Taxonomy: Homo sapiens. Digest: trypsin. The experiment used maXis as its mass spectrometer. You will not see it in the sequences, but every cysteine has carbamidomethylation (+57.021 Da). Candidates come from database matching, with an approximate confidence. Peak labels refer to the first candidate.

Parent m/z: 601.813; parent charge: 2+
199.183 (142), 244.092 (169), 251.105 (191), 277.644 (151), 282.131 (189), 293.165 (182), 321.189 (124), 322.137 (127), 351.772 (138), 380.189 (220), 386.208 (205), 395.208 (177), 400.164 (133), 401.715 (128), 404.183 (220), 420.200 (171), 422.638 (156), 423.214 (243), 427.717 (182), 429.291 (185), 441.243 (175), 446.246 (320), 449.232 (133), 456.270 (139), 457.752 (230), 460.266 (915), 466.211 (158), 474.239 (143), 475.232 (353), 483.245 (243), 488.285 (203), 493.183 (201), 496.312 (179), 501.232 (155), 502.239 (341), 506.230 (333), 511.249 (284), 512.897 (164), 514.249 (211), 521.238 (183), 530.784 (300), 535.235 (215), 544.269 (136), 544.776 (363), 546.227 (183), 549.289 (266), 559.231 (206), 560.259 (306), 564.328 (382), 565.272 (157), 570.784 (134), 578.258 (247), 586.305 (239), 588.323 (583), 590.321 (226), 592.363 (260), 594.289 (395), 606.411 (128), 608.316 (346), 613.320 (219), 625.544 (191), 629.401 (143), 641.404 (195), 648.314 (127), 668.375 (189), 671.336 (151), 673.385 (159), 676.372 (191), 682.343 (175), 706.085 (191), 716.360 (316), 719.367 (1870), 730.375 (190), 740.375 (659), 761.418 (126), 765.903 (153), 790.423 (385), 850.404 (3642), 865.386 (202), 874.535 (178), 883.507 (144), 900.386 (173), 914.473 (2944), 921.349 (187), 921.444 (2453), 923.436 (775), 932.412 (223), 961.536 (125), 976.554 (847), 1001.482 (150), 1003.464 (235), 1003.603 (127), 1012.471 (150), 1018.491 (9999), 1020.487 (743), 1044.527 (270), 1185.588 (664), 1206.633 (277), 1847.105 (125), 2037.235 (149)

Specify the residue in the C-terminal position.
Arginine, i.e. R.

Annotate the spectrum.
460.266 (y3), 588.323 (y4), 719.367 (y5), 850.404 (y6), 921.444 (y7), 1018.491 (y8), 1001.482 (y8-NH3), 501.232 (y8-NH3++)

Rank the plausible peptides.
#1 ALPAMMQWVR (0.99)

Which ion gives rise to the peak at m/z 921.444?
m/z 921.444 is due to y7, that is, the last 7 residues (AMMQWVR), charge 1+.

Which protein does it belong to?
PI-PLC X domain-containing protein 3 (PLCXD3, Q63HM9), residues 272 to 281.

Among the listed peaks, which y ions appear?
y3, y4, y5, y6, y7 and y8.